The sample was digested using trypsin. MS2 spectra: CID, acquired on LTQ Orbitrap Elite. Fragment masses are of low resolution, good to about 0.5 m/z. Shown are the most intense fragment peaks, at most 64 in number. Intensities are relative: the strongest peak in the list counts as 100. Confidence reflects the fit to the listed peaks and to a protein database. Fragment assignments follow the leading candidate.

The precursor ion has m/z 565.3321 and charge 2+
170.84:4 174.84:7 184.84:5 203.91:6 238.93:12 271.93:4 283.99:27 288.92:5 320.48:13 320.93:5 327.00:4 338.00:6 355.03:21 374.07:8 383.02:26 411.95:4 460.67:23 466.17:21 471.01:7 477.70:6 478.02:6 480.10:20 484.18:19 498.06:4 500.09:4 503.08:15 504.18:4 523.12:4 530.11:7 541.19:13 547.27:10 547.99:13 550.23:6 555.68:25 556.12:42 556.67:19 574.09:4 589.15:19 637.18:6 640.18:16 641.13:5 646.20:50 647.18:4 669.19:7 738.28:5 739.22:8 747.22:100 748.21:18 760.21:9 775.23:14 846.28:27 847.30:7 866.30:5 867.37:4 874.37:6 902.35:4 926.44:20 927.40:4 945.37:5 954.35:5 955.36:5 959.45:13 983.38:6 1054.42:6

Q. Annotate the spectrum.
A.
ion	m/z
y2	203.91
y4	374.07
y7	589.15
y8	646.20
y9	747.22
y10	846.28
y11	959.45
y11++	480.10
b2	170.84
b3	283.99
b4	383.02
b5	484.18
b6	541.19
b8	669.19
b11	926.44
b12	983.38
y6-H2O	500.09
b5-H2O	466.17
b6-H2O	523.12
b9-H2O	738.28
a4	355.03
precursor-H2O++	556.12
y8 iso1	647.18
y9 iso1	748.21
y10 iso1	847.30
b11 iso1	927.40

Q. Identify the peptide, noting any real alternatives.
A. VALVTGAGSGIGK (85%) / VALVTGGASGIGK (5%)
Different peptides fit this precursor.